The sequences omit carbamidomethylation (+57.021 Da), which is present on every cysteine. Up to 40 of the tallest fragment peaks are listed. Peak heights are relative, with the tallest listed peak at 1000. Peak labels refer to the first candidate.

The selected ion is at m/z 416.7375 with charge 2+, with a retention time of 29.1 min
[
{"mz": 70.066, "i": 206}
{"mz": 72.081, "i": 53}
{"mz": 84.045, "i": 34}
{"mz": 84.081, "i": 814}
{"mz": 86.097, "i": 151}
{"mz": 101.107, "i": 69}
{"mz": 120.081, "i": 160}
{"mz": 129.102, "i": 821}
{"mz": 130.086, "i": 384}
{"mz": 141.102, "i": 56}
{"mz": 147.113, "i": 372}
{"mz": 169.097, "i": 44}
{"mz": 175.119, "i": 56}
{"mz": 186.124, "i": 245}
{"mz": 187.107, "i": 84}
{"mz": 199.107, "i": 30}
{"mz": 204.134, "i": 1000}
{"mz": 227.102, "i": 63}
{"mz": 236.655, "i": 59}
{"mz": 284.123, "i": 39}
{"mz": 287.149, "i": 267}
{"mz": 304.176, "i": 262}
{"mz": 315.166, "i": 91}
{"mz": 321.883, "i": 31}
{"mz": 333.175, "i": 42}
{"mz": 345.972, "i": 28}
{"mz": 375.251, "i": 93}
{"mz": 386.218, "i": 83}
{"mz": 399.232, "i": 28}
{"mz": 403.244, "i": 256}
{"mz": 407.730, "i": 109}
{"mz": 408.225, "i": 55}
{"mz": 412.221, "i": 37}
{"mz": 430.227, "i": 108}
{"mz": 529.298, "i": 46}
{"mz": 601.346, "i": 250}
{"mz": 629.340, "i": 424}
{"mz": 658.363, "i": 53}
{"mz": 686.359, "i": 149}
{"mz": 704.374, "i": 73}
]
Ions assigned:
| m/z | ion |
|---|---|
| 147.113 | y1 |
| 204.134 | y2 |
| 333.175 | y3 |
| 430.227 | y4 |
| 529.298 | y5 |
| 304.176 | b2 |
| 403.244 | b3 |
| 629.340 | b5 |
| 686.359 | b6 |
| 129.102 | y1-H2O |
| 130.086 | y1-NH3 |
| 186.124 | y2-H2O |
| 187.107 | y2-NH3 |
| 315.166 | y3-H2O |
| 412.221 | y4-H2O |
| 287.149 | b2-NH3 |
| 386.218 | b3-NH3 |
| 375.251 | a3 |
| 601.346 | a5 |
| 658.363 | a6 |
| 407.730 | precursor-H2O++ |
| 408.225 | precursor-NH3++ |
| 199.107 | internal-PE-CO |
| 227.102 | internal-PE |
| 284.123 | internal-PEG |
| 70.066 | imm. P |
| 72.081 | imm. V |
| 84.045 | imm. E-H2O |
| 84.081 | imm. K-NH3 |
| 101.107 | imm. K |
| 120.081 | imm. F |
Putative peptide: FRVPEGK
Posterior probability: 99%
Modifications: none | Theoretical neutral mass: 831.4603 Da | Error: +0.2 ppm | Explained intensity: 93% | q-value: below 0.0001 | From protein: Glutamate--tRNA ligase (gltX, A0ABN3ZL38) | Residues: 157-163 | Protein's organism: Bacillus atrophaeus | Precursor neutral mass: 831.460 Da

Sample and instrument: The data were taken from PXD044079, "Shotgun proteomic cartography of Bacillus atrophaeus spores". The sample under study is from Bacillus atrophaeus ATCC 9372. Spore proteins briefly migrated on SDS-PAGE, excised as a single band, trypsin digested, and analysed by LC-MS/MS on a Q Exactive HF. The sample: strain: ATCC 9372; material: spores; extract: SDS-PAGE single band, trypsin digest. Enzyme used for proteolysis: trypsin. Acquisition instrument: Q Exactive HF.